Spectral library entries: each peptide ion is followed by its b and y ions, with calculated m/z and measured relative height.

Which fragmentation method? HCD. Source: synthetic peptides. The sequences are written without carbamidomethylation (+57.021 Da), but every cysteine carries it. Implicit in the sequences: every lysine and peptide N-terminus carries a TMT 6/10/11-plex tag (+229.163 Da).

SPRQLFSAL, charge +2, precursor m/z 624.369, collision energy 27
{558.822, 100} (b8++) | {523.303, 42} (b7++) | {317.202, 40} (b1+)
{479.787, 27} (b6++) | {203.139, 18} (y2+) | {931.536, 17} (y8+)
{349.711, 13} (b4++) | {406.253, 12} (b5++) | {290.171, 10} (y3+)
{132.102, 8} (y1+) | {570.356, 8} (b3+) | {437.239, 5} (y4+)
{550.324, 5} (y5+) | {958.567, 5} (b6+) | {678.382, 3} (y6+)
{811.499, 3} (b5+) | {1045.599, 3} (b7+)

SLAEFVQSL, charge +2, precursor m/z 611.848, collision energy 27
{777.434, 100} (b5+) | {876.503, 81} (b6+) | {219.134, 41} (y2+)
{630.366, 40} (b4+) | {1004.561, 37} (b7+) | {347.193, 17} (y3+)
{132.102, 8} (y1+) | {501.323, 5} (b3+) | {430.286, 2} (b2+)
{446.261, 2} (y4+) | {1091.593, 1} (b8+)

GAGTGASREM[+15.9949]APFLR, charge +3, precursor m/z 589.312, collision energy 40
{175.119, 100} (y1+) | {573.319, 49} (b5+) | {532.324, 45} (y4+)
{644.357, 39} (b6+) | {603.361, 36} (y5+) | {444.248, 20} (b8++)
{516.298, 20} (b4+) | {750.397, 19} (y6+) | {731.389, 18} (b7+)
{617.806, 14} (b11++) | {415.250, 12} (b3+) | {508.770, 12} (b9++)
{358.229, 11} (b2+) | {287.192, 9} (b1+) | {288.203, 9} (y2+)
{582.287, 9} (b10++) | {739.867, 8} (b13++) | {266.666, 6} (y4++)
{435.271, 6} (y3+) | {666.332, 4} (b12++) | {740.372, 4} (y14++)
{120.081, 3} (imm. F) | {879.439, 3} (y7+) | {796.409, 2} (b14++)
{1016.532, 2} (b9+) | {218.139, 1} (y3++) | {625.819, 1} (y11++)
{704.854, 1} (y13++)

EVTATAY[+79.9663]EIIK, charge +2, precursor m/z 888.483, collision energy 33
{376.276, 100} (y1+) | {359.213, 46} (b1+) | {458.281, 43} (b2+)
{489.360, 29} (y2+) | {559.329, 29} (b3+) | {630.366, 26} (b4+)
{1146.601, 20} (y7+) | {1045.553, 18} (y6+) | {1287.607, 18} (b9+)
{1400.691, 18} (b10+) | {602.444, 17} (y3+) | {1318.686, 17} (y9+)
{802.451, 16} (b6+) | {1174.523, 14} (b8+) | {1217.638, 12} (y8+)
{974.516, 10} (y5+) | {1417.754, 9} (y10+)

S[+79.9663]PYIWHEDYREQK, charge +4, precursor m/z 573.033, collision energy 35
{476.774, 100} (y5++) | {667.339, 78} (y8++) | {598.809, 55} (y7++)
{760.378, 43} (y9++) | {445.228, 35} (y8+++) | {599.304, 33} (y11+++)
{657.285, 26} (b3+) | {376.276, 24} (y1+) | {397.169, 23} (b1+)
{534.288, 21} (y6++) | {770.369, 20} (b4+) | {507.255, 8} (y9+++)
{669.292, 8} (b8++) | {816.920, 7} (y10++) | {956.448, 6} (b5+)
{633.377, 5} (y3+) | {504.334, 4} (y2+) | {631.655, 3} (y12+++)
{395.243, 2} (y4++) | {544.949, 2} (y10+++) | {547.257, 2} (b6++)
{611.778, 1} (b7++)

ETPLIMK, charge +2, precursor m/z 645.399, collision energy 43
{359.213, 100} (b1+) | {507.316, 48} (y2+) | {376.276, 46} (y1+)
{460.260, 44} (b2+) | {670.397, 29} (b4+) | {620.400, 22} (y3+)
{830.537, 18} (y5+) | {783.481, 10} (b5+) | {733.484, 6} (y4+)
{931.585, 5} (y6+) | {557.313, 4} (b3+) | {914.522, 3} (b6+)

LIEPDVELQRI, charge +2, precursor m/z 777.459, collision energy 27
{797.461, 100} (b5+) | {757.457, 99} (y6+) | {585.381, 62} (b3+)
{969.536, 55} (y8+) | {343.254, 48} (b1+) | {711.911, 43} (b10++)
{456.338, 31} (b2+) | {1025.572, 25} (b7+) | {529.346, 24} (y4+)
{1211.663, 24} (y10+) | {1098.579, 20} (y9+) | {1138.656, 10} (b8+)
{896.529, 7} (b6+) | {1266.714, 6} (b9+) | {288.203, 4} (y2+)

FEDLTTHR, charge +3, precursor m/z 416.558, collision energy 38
{621.308, 100} (b3+) | {175.119, 40} (y1+) | {413.226, 39} (y3+)
{514.273, 35} (y4+) | {506.281, 30} (b2+) | {377.239, 26} (b1+)
{312.178, 22} (y2+) | {156.593, 8} (y2++) | {207.116, 6} (y3++)
{734.392, 5} (b4+) | {257.640, 3} (y4++) | {627.357, 2} (y5+)